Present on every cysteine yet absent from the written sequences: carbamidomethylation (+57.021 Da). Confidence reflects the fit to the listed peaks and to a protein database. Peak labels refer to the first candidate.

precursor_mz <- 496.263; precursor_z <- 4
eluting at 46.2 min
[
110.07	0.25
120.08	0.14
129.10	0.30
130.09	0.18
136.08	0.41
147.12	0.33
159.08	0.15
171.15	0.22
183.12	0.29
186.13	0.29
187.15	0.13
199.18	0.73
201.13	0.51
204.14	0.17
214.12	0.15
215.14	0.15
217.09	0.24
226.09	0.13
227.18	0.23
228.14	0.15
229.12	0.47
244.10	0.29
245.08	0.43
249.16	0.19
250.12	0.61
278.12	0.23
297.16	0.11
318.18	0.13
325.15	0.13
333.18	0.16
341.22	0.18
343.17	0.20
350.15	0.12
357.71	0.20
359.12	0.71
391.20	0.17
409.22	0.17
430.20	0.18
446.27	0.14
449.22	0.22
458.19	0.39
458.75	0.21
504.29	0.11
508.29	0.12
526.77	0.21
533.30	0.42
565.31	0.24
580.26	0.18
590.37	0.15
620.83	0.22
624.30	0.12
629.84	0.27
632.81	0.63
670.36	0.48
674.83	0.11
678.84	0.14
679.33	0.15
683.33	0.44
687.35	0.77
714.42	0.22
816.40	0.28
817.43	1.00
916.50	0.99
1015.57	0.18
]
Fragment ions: 147.12 -> y1, 204.14 -> y2, 318.18 -> y3, 449.22 -> y4, 580.26 -> y5, 679.33 -> y6, 816.40 -> y7, 526.77 -> y9²⁺, 632.81 -> y11²⁺, 683.33 -> y12²⁺, 227.18 -> b2, 341.22 -> b3, 504.29 -> b4, 129.10 -> y1-H2O, 130.09 -> y1-NH3, 186.13 -> y2-H2O, 199.18 -> a2, 350.15 -> internal PDH, 391.20 -> internal LNY, 110.07 -> immonium H, 136.08 -> immonium Y
Candidates, best first:
  LLNYITPDHVHVMMNGK, confident
Molecular formula: C88H140N24O24S2
Monoisotopic mass: 1980.9914 Da
Matched intensity: 31%
Bonds covered: 13 of 16
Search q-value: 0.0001
Protein: Fe-S cluster assembly ATPase SufC (sufC, A0A291KH10)
Residues: 209-225
Order not shown by the fragments: P7-D8, H9-V10

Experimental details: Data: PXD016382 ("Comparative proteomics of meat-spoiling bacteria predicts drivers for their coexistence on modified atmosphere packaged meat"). Conditions of this sample: material: bacterial cells; medium: meat simulation medium; time: exponential growth phase. Digestion enzyme: trypsin. Data were collected with HCD fragmentation on Q Exactive HF-X.